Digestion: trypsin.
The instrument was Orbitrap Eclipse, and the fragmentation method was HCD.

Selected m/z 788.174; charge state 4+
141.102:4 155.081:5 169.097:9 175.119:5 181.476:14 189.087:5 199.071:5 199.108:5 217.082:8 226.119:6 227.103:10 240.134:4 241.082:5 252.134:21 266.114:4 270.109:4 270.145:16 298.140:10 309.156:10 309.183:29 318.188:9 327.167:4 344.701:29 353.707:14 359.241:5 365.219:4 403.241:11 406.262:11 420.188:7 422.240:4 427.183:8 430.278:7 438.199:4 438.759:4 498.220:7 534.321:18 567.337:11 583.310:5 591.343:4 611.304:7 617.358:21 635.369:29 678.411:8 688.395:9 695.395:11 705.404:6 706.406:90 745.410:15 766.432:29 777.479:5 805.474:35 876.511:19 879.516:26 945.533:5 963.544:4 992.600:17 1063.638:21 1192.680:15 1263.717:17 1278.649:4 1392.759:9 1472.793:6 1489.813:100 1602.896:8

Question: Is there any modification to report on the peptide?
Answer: Yes, list a TMTpro tag on the N-terminus.

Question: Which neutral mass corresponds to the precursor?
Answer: 3148.667 Da = 4 × (m/z − 1.00728).

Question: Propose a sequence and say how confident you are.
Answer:
  (tmtpro)-TQTAVASEEGPATLPEAEALLAQHAALR (prob. 99%)

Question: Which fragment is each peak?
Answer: 141.102: PA-CO internal; 155.081: GP internal; 169.097: PA internal; 175.119: y1; 189.087: SE-CO internal; 199.071: SE-H2O internal; 199.108: PE-CO internal; 217.082: SE internal; 226.119: GPA internal; 227.103: PE internal; 252.134: PAT-H2O internal; 270.145: PAT internal; 298.140: PEA internal; 327.167: GPAT internal; 359.241: y3; 406.262: b1; 427.183: PEAE internal; 430.278: y4; 498.220: PEAEA internal; 534.321: b2; 567.337: y5; 611.304: PEAEAL internal; 617.358: b3-H2O; 635.369: b3; 678.411: a4; 688.395: b4-H2O; 695.395: y6; 706.406: b4; 745.410: y14^2+; 766.432: y7; 777.479: a5; 805.474: b5; 876.511: b6; 879.516: y8; 945.533: b7-H2O; 963.544: b7; 992.600: y9; 1063.638: y10; 1192.680: y11; 1263.717: y12; 1278.649: b10; 1392.759: y13; 1472.793: y14-NH3; 1489.813: y14; 1602.896: y15

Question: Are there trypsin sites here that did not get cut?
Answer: No missed sites.

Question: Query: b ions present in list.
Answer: b1, b2, b3, b4, b5, b6, b7 and b10.

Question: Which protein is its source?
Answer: Spectrin beta chain, non-erythrocytic 2 (SPTBN2, O15020, Homo sapiens), residues 1084 to 1111; it is shared, with other genes numbering 1.